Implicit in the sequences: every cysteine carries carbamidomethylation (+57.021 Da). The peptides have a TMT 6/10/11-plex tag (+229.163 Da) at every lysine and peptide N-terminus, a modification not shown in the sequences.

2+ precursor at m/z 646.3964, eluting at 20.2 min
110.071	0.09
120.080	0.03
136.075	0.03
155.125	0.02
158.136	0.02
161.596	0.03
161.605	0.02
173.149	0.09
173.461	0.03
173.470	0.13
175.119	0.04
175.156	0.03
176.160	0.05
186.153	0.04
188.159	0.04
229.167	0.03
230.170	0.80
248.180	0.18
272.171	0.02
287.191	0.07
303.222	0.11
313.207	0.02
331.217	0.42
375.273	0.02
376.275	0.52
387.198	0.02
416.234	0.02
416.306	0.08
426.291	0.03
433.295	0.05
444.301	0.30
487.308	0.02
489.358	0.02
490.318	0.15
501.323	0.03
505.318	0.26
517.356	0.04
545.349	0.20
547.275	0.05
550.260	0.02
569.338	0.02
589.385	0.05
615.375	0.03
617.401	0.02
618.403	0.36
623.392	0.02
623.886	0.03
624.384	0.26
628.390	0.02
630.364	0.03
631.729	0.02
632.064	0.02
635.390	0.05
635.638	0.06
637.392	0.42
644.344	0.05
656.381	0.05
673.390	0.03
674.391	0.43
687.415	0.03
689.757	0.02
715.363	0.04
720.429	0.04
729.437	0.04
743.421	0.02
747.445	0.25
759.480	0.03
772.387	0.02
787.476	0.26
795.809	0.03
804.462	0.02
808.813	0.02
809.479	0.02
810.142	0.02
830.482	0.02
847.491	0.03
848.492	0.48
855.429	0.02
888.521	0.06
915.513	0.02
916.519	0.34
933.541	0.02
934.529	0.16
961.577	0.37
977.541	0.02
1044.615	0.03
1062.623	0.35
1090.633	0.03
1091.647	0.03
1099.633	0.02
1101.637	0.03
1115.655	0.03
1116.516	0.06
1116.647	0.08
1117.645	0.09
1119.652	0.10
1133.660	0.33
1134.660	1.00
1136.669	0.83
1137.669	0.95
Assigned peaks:
ion	m/z
whole tag	230.170
y1	376.275
y5	848.492
b4	674.391
p-H2O++	637.392
b1	331.217
y6	961.577
y3	618.403
b6	916.519
b2	444.301
b5	787.476
y2	505.318
y4	747.445
b3	545.349
a1	303.222
a2	416.306
a6	888.521
b4-H2O	656.381
a3	517.356
y4-H2O	729.437
b2-H2O	426.291
a5	759.480
y5-H2O	830.482
y2-H2O	487.308
y5-NH3++	416.234
Leading candidate: TLTELEK
Chance of being right: 0.99
Modified residues: only the fixed ones | Calculated monoisotopic mass: 1290.7801 Da | Precursor mass error: -1.4 ppm | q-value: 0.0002 | Protein: Carboxylic ester hydrolase (CTHT_0002330, G0RZB1) | Species: Chaetomium thermophilum | Stretches of unproven order: none

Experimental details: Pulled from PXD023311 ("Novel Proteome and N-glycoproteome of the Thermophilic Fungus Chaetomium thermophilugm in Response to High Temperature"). The specimen is from Thermochaetoides thermophila. Recorded for this sample: strain: CGMCC 3.17990; material: mycelium; medium: CCM medium; time: 3 days growth; temperature: 30, 50 and 55 °C mixed in one TMT set; fraction: 15. Protease for the digest: trypsin. Peptides were fragmented with HCD and the spectra were recorded on Q Exactive Plus.